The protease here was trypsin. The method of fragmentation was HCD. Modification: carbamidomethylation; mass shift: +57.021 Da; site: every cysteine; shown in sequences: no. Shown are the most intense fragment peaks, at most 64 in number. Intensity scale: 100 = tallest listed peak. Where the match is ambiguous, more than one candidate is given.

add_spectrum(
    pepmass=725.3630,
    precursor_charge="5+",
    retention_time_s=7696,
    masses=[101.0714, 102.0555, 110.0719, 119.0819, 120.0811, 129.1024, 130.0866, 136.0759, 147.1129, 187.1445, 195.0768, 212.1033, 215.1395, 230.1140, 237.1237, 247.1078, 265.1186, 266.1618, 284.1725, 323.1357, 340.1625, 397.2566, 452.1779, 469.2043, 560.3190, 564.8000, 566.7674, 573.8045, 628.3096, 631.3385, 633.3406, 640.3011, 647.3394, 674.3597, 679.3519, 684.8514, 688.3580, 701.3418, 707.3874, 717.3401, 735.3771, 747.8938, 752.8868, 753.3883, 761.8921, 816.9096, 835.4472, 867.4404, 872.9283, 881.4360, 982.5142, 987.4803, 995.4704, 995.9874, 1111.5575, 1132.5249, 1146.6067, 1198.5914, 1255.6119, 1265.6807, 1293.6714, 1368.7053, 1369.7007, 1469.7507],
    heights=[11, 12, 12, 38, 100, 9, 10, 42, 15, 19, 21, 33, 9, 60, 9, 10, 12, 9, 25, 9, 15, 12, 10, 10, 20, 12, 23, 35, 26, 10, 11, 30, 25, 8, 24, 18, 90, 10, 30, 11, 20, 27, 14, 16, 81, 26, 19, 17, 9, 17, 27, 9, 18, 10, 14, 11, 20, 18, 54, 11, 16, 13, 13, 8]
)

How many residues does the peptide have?
The peptide is 30 residues long.

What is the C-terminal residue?
Lysine, written K.

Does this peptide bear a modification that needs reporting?
Modifications to report: none.

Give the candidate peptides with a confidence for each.
  TQPLNHRVVESNFPNQEYTLGSEFQFYLHK: 99%

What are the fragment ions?
imm. Q = 101.0714, imm. E = 102.0555, imm. H = 110.0719, imm. F = 120.0811, y1-H2O = 129.1024, y1-NH3 = 130.0866, imm. Y = 136.0759, y1 = 147.1129, int TL-CO = 187.1445, b2-H2O = 212.1033, int TL = 215.1395, b2 = 230.1140, int YT-CO = 237.1237, int YT-H2O = 247.1078, int YT = 265.1186, y2-H2O = 266.1618, y2 = 284.1725, int PNQ = 340.1625, y3 = 397.2566, int PNQE = 469.2043, y4 = 560.3190, y10²⁺ = 628.3096, b11²⁺ = 631.3385, b12-H2O²⁺ = 679.3519, y11²⁺ = 684.8514, b12²⁺ = 688.3580, y5 = 707.3874, y12²⁺ = 735.3771, b13-H2O²⁺ = 752.8868, b13-H2O²⁺ 13C = 753.3883, b13²⁺ = 761.8921, y13²⁺ = 816.9096, y6 = 835.4472, b15²⁺ = 867.4404, y14²⁺ = 881.4360, y7 = 982.5142, b17-NH3²⁺ = 987.4803, b17²⁺ = 995.9874, y8 = 1111.5575, y9 = 1198.5914, y10 = 1255.6119, y11 = 1368.7053, y11 13C = 1369.7007, y12 = 1469.7507